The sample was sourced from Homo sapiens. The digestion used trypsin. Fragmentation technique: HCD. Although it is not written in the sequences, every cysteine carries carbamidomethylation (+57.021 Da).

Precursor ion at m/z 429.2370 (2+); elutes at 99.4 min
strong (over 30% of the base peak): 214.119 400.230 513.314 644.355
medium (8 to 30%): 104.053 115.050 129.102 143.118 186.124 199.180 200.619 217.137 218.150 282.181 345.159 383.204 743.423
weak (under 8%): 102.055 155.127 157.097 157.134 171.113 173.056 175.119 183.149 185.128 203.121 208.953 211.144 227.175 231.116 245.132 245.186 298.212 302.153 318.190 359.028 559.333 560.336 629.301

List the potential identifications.
(+43.01)-AVMLPGAR (high, 99%)

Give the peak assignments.
m/z 175.119: y1 +R
m/z 400.230: y4 +PGA
m/z 200.619: y4^2
m/z 513.314: y5 +L
m/z 644.355: y6 +M
m/z 743.423: y7 +V
m/z 115.050: b1 +(+43.01)-A
m/z 214.119: b2 +V
m/z 345.159: b3 +M
m/z 383.204: y4-17
m/z 186.124: a2
m/z 183.149: internal-LP-28
m/z 203.121: internal-VM-28
m/z 211.144: internal-LP
m/z 217.137: internal-ML-28
m/z 231.116: internal-VM
m/z 245.132: internal-ML
m/z 104.053: immonium M

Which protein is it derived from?
5'-3' exoribonuclease 2 (XRN2, Q9H0D6), residues 768 to 775.

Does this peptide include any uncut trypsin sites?
No, none.